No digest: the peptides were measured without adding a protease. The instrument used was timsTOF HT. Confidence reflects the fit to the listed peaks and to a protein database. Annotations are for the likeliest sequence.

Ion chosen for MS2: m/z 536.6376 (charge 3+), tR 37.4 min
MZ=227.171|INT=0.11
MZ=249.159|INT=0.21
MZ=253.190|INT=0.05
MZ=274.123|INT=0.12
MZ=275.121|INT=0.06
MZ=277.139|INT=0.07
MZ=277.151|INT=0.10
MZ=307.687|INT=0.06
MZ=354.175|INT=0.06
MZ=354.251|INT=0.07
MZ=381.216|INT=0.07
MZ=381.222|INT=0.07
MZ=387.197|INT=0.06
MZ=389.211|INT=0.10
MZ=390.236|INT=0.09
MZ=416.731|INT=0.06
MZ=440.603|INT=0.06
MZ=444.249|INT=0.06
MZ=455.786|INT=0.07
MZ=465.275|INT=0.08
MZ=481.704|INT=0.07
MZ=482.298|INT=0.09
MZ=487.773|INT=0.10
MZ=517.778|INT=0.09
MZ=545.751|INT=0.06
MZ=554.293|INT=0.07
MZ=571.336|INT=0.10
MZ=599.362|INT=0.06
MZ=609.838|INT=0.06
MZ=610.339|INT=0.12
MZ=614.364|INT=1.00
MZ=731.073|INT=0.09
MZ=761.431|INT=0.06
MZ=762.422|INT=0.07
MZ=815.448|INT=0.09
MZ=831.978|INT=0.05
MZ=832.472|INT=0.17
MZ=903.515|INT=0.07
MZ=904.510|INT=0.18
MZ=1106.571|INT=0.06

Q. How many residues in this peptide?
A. It has 14 residues.

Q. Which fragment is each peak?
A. 389.211 -> y3; 614.364 -> y5; 307.687 -> y5²⁺; 761.431 -> y6; 381.222 -> y6²⁺; 832.472 -> y7; 416.731 -> y7²⁺; 903.515 -> y8; 517.778 -> y9²⁺; 609.838 -> y11²⁺; 277.151 -> b2; 390.236 -> b3; 610.339 -> b11²⁺; 815.448 -> y7-NH3; 249.159 -> a2; 274.123 -> internal-AMA; 354.251 -> internal-PKK

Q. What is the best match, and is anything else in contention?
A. IYLLAMAAFPKKQN [firm]